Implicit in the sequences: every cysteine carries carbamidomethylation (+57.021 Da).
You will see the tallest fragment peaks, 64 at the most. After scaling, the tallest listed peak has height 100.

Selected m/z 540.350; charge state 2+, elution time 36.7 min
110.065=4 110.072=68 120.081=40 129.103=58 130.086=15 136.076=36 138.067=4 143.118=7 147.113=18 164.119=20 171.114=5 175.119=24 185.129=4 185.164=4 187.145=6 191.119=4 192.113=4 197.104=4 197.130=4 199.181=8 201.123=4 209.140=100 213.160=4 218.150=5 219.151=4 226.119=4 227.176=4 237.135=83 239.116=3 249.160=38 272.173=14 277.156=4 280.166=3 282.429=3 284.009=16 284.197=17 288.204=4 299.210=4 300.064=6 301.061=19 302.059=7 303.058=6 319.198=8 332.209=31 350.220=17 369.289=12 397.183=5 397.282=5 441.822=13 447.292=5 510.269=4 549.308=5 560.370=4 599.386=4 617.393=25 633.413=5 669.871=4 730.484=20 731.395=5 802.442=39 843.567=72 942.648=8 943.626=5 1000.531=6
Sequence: HVIIGLKTAK (confident)
Mods: none; Calculated mass: 1078.6863 Da; Taxon: Homo sapiens; Neutral mass: 1078.685 Da; Order taken from the database: none
Ion assignments:
110.07,Imm-H
129.10,y1-H2O+
130.09,y1-NH3+
143.12,int. IG-CO
147.11,y1+
171.11,int. IG
185.16,int. VI-CO
199.18,int. II-CO
201.12,y2-NH3+
209.14,a2+
213.16,int. VI
218.15,y2+
227.18,int. II
237.14,b2+
284.20,int. IIG
299.21,int. GLK
319.20,y3+
332.21,b3-H2O+
350.22,b3+
397.28,int. IIGL
447.29,y4+
560.37,y5+
599.39,y6-H2O+
617.39,y6+
633.41,b6+
730.48,y7+
843.57,y8+
942.65,y9+

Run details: The sample derives from Homo sapiens. Ion dissociation was performed by HCD.